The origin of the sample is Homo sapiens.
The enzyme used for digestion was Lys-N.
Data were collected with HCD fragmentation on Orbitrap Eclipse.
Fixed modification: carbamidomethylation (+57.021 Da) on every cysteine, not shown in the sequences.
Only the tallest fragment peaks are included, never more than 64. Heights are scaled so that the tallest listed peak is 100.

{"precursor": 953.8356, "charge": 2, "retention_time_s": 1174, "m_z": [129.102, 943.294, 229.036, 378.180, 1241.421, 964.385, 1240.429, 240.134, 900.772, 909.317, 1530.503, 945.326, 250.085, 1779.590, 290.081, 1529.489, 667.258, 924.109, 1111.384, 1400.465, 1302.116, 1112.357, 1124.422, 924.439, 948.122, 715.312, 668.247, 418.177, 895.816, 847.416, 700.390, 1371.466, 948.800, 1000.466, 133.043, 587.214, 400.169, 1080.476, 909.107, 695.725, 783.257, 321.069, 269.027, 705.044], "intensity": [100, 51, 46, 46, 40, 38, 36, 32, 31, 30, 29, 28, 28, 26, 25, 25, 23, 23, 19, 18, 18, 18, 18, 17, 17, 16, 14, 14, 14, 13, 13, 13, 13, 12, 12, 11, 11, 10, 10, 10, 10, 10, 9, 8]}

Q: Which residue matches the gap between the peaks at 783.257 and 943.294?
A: Delta = 160.037; match: cysteine (C) with carbamidomethylation (residue mass 160.031).

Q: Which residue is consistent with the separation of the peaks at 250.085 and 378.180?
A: They sit 128.095 apart, and that matches lysine (K) (residue mass 128.095).

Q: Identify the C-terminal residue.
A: A (alanine).

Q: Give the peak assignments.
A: 250.085 = y2+, 378.180 = y3+, 667.258 = y5+, 964.385 = y8+, 1124.422 = y9+, 1371.466 = y11+, 783.257 = b6+, 943.294 = b7+, 1111.384 = b9+, 1240.429 = b10+, 1400.465 = b11+, 1529.489 = b12+, 909.317 = b14++, 945.326 = precursor-NH3++, 400.169 = internal CEK-H2O, 418.177 = internal CEK, 587.214 = internal PAECE, 715.312 = internal PAECEK, 133.043 = C(cam) immonium, 1530.503 = b12+ isotope

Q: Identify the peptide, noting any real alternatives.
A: KSCCSCCPAECEKCA
Chance of being right: 0.99
Other candidates: -

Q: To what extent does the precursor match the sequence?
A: The error is -2.1 ppm, given a calculated m/z of 953.8376.

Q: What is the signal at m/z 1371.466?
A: The peak at m/z 1371.466 is y11+: the last 11 residues (SCCPAECEKCA), charge 1+.

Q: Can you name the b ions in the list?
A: b6, b7, b9, b10, b11, b12 and b14.

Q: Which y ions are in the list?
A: y2, y3, y5, y8, y9 and y11.